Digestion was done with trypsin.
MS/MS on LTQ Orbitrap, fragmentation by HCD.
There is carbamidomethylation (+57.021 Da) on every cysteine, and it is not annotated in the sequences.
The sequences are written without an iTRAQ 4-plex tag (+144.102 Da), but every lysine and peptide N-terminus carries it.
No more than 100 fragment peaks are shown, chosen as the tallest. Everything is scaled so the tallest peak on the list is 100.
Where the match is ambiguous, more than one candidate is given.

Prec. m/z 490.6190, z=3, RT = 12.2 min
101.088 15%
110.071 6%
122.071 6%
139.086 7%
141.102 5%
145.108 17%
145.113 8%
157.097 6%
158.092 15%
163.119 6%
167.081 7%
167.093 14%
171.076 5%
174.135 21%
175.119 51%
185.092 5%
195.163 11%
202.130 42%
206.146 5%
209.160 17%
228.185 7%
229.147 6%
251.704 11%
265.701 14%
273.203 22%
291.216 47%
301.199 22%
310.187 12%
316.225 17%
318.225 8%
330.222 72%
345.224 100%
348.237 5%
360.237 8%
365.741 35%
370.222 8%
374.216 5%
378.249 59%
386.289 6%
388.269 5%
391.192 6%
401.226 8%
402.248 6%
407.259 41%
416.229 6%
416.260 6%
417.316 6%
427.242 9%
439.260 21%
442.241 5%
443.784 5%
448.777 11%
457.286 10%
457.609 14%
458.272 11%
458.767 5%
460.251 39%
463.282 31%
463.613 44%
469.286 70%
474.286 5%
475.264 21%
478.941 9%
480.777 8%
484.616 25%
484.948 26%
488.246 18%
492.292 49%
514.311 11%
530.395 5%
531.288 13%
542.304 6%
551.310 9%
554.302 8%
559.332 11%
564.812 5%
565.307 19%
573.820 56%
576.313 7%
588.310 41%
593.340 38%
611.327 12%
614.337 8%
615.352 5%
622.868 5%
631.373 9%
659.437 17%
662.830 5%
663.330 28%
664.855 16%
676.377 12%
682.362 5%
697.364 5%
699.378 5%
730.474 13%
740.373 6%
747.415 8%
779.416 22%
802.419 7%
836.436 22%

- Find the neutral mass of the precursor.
  A neutral mass of 1468.835 Da follows from (m/z − 1.00728) × 3.

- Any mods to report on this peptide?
  Yes, the following: oxidation on M5.

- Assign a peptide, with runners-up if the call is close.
  KLEAM[Oxidation]TNSK, near certain, 99%

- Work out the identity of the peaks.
  291.216 [y1], 378.249 [y2], 492.292 [y3], 593.340 [y4], 740.373 [y5], 209.160 [b1 2+], 530.395 [b2], 265.701 [b2 2+], 659.437 [b3], 330.222 [b3 2+], 730.474 [b4], 365.741 [b4 2+], 439.260 [b5 2+], 273.203 [y1-H2O], 360.237 [y2-H2O], 474.286 [y3-H2O], 475.264 [y3-NH3], 576.313 [y4-NH3], 676.377 [y5-CH4SO], 747.415 [y6-CH4SO], 480.777 [b6-H2O 2+], 469.286 [parent-CH4SO 3+], 484.616 [parent-H2O 3+], 484.948 [parent-NH3 3+]

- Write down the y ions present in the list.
  y1, y2, y3, y4 and y5.

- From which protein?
  Vinculin (VCL, P18206), residues 373 to 381.

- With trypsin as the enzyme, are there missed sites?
  missed=1; after K1.

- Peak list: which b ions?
  b1, b2, b3, b4 and b5.